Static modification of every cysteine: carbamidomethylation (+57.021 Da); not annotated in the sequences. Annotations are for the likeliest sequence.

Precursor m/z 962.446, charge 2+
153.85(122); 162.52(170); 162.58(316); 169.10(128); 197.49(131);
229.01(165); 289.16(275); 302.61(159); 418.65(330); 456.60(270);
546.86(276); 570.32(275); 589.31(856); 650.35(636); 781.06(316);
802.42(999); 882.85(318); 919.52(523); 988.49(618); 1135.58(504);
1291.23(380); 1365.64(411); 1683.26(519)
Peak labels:
- 289.16: y3+ +GGR
- 589.31: y7+
- 802.42: y10+ +GGV
- 988.49: y11+ +W
- 1135.58: y12+ +F
- 1365.64: y14+ +TE
- 169.10: b2+ +AP
Shortlist:
- APSSTDTEFWGGVGSGVGGR, probability 90%
Theoretical neutral mass: 1922.8759 Da | Share of listed intensity explained: 44% | Backbone bonds with an ion: 7 of 19 | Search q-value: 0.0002 | From protein: IQ motif and SEC7 domain-containing protein 1-like isoform X1 (LOC113070736, A0A6P6MUA1) | Position in protein: 449-468 | Observed mass: 1922.877 Da | Order not shown by the fragments: A1-P2, S3-D6, T7-E8, G11-V13, G14-V17, G18-R20

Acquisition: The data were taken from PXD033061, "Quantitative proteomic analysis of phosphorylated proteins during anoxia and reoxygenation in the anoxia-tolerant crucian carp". The sample was prepared from Carassius carassius. Recorded for this sample: material: brain; extract: phosphopeptides (TiO2 enrichment). The protease used was trypsin. Mass spectrometer used: Q Exactive.